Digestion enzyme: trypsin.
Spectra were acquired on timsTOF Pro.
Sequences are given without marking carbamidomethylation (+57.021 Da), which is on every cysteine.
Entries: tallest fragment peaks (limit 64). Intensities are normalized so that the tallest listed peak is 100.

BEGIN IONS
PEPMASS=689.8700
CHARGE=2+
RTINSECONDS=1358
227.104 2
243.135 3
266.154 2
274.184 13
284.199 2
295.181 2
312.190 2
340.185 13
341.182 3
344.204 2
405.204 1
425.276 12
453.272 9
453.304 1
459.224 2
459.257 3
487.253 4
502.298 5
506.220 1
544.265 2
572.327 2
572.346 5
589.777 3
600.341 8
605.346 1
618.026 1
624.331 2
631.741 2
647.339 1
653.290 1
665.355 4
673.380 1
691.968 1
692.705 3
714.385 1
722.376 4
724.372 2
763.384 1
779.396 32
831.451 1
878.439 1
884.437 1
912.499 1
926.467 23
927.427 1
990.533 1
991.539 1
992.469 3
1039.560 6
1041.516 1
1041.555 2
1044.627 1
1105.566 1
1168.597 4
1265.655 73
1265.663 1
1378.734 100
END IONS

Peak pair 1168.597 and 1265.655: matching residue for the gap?
The peaks are 97.058 apart, matching proline (P) with residue mass 97.053.

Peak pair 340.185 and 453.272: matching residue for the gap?
The residue matching the gap of 113.087 is leucine or isoleucine (L/I), residue mass 113.084.

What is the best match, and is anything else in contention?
{"IPELFGGYIDVR": "99%"}

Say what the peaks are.
precursor (1378.734) | y_11 (1265.655) | y_7 (779.396) | y_8 (926.467) | b_3 (340.185) | y_2 (274.184) | a_4 (425.276) | b_4 (453.272) | b_5 (600.341) | y_9 (1039.560) | y_4 (502.298) | a_5 (572.346) | int. PELF (487.253) | y_5 (665.355) | y_10 (1168.597) | y_6 (722.376) | int. EL (243.135) | int. PE (227.104) | a_3 (312.190) | y_11-H2O++ (624.331) | b_9 13C (991.539) | b_7 (714.385) | b_9 (990.533) | b_10 (1105.566) | y_5-H2O (647.339)